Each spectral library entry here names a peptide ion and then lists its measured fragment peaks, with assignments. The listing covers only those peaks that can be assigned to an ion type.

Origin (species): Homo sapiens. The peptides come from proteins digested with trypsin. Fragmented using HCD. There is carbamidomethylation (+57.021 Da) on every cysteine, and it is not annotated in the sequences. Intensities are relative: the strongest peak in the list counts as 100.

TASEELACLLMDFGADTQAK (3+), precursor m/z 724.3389
101.071, int 9.8 [Q immonium]
102.055, int 7.1 [E immonium]
104.053, int 27.1 [M immonium]
120.081, int 78.9 [F immonium]
129.102, int 14.4 [y1-18]
130.086, int 10.2 [y1-17]
133.043, int 17.5 [C(cam) immonium]
145.097, int 27.3 [a2]
147.113, int 17.2 [y1]
173.092, int 22.1 [b2]
199.181, int 17.1 [internal-LL-28]
201.123, int 16.7 [y2-17]
217.082, int 8.5 [internal-SE]
218.150, int 14.7 [y2]
227.175, int 13.8 [internal-LL]
247.075, int 16.9 [internal-MD]
274.122, int 7.1 [internal-CL]
345.160, int 11.1 [internal-LAC]
346.208, int 9.1 [y3]
360.158, int 8.3 [internal-LMD]
387.206, int 6.8 [internal-CLL]
419.209, int 8.3 [y8^2]
447.256, int 30.7 [y4]
500.200, int 7.2 [b5-18]
518.210, int 7.7 [b5]
562.282, int 21.8 [y5]
613.283, int 12.5 [b6-18]
631.296, int 11.0 [b6]
633.321, int 24.3 [y6]
684.320, int 16.5 [b7-18]
690.341, int 100.0 [y7]
702.328, int 15.6 [b7]
837.410, int 50.9 [y8]
844.347, int 12.6 [b8-18]
862.357, int 21.7 [b8]
934.427, int 9.4 [y9-18]
952.436, int 75.1 [y9]
957.435, int 15.0 [b9-18]
975.443, int 21.8 [b9]
1083.476, int 59.9 [y10]
1196.561, int 17.0 [y11]
P(correct): 0.99

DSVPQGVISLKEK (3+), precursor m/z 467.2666
129.103, int 93.3 [y1-18]
130.087, int 36.5 [y1-17]
147.114, int 45.6 [y1]
175.072, int 40.7 [a2]
185.056, int 29.4 [b2-18]
203.067, int 45.5 [b2]
258.146, int 27.5 [y2-18]
270.182, int 26.1 [internal-GVI]
276.152, int 19.5 [y2]
283.141, int 28.9 [internal-PQG]
284.124, int 49.2 [b3-18]
382.210, int 44.1 [internal-VPQG]
404.254, int 20.1 [y3]
492.298, int 17.2 [y9-18^2]
517.340, int 15.9 [y4]
549.831, int 64.2 [y10^2]
604.371, int 47.5 [y5]
717.454, int 52.3 [y6]
873.543, int 100.0 [y8]
984.585, int 21.1 [y9-17]
P(correct): 0.99

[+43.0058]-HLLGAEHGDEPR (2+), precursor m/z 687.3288
181.072, int 49.1 [b1]
266.161, int 6.6 [a2]
272.171, int 63.1 [y2]
294.155, int 71.1 [b2]
379.244, int 2.8 [a3]
401.213, int 22.4 [y3]
407.239, int 10.5 [b3]
464.255, int 6.6 [b4]
484.214, int 3.7 [y9^2]
535.296, int 3.5 [b5]
540.755, int 6.7 [y10^2]
573.260, int 16.4 [y5]
597.298, int 15.9 [y11^2]
664.342, int 6.2 [b6]
678.816, int 56.1 [prec-17^2]
710.318, int 30.4 [y6]
801.395, int 3.2 [b7]
839.363, int 18.5 [y7]
910.397, int 16.9 [y8]
967.420, int 100.0 [y9]
973.444, int 4.5 [b9]
1080.503, int 90.3 [y10]
1102.489, int 6.7 [b10]
1175.566, int 3.4 [y11-18]
1193.586, int 31.1 [y11]
P(correct): 0.99

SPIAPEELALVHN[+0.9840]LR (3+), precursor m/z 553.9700
110.071, int 29.2 [H immonium]
157.097, int 58.3 [a2]
175.119, int 55.5 [y1]
185.092, int 58.1 [b2]
280.165, int 28.2 [b3-18]
282.180, int 13.2 [internal-PIA]
288.202, int 98.8 [y2]
298.176, int 39.1 [b3]
356.144, int 57.8 [internal-PEE]
369.214, int 45.0 [b4]
469.230, int 10.5 [internal-PEEL]
540.286, int 65.3 [y4]
639.351, int 57.6 [y5]
646.353, int 100.0 [y11^2]
681.874, int 48.7 [y12^2]
752.440, int 50.0 [y6]
823.475, int 57.0 [y7]
936.561, int 29.4 [y8]
1065.608, int 33.7 [y9]
P(correct): 0.90